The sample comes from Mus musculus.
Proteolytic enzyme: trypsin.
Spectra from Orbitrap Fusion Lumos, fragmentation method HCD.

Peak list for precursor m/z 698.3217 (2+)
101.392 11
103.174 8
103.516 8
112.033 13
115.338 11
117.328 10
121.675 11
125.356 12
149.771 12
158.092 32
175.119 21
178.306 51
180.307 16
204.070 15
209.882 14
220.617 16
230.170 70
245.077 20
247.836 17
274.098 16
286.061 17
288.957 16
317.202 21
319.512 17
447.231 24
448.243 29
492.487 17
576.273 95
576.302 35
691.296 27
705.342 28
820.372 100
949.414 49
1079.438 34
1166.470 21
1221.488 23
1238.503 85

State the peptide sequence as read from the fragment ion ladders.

With m/z 698.3217 and charge 2+, the precursor has a neutral mass of 1394.629 Da.

y ions, from the C-terminus, starting at water plus a proton (19.018):
y1 175.119: +156.101 = R
y? 447.231: +272.112 = an unread stretch
y? 576.273: +129.042 = E
y? 691.296: +115.023 = D
y? 1079.438: +388.142 = an unread stretch
The whole peptide (MH+) lies 316.20 above the last y ion, matching S with the terminal +229.16

b ladder from the N-terminus, baseline proton = 1.007:
b1 317.202: +316.195 = S with the terminal +229.16
b2 448.243: +131.041 = M
b3 576.302: +128.059 = Q
b4 705.342: +129.040 = E
b5 820.372: +115.030 = D
b6 949.414: +129.042 = E

Combined: (+229.16)-SMQEDE[272.112]R. These steps give only the mass of each gap.

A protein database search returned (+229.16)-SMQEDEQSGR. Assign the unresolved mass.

QSG weighs 272.112, for the gap of 272.112.
The peptide's calculated mass is 1394.630 Da.

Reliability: very strong, 99%
Assigned peaks: 175.12 is y1, 447.23 is y4, 576.27 is y5, 691.30 is y6, 1079.44 is y9, 317.20 is b1, 448.24 is b2, 576.30 is b3, 705.34 is b4, 820.37 is b5, 949.41 is b6, 158.09 is y1-NH3, 245.08 is internal ED, 230.17 is tag ion